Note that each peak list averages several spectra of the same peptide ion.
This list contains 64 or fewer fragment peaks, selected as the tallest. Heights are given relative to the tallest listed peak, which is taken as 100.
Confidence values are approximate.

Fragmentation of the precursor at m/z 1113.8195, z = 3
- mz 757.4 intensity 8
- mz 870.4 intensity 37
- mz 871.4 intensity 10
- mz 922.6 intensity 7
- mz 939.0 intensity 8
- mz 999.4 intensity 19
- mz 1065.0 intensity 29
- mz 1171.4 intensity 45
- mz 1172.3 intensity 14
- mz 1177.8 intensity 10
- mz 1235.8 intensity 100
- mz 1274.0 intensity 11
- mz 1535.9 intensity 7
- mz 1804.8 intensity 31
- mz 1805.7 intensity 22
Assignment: S[+79.9663]PSDVKPLPSPDTDVPLSSVEIENPETS[+79.9663]DQ (10%); SPSDVKPLPS[+79.9663]PDTDVPLSSVEIENPETS[+79.9663]DQ (10%); SPSDVKPLPSPDTDVPLS[+79.9663]SVEIENPETS[+79.9663]DQ (5%); SPSDVKPLPSPDTDVPLSS[+79.9663]VEIENPETS[+79.9663]DQ (5%)
Localization is not certain.
Ion assignments under the best match: 1235.8 is b23²⁺, 1171.4 is b22²⁺, 870.4 is y7, 999.4 is y8, 871.4 is y7 isotope

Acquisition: The analysed material came from Plasmodium falciparum. Fragmented using CID. Fragment masses are of low resolution, good to about 0.5 m/z.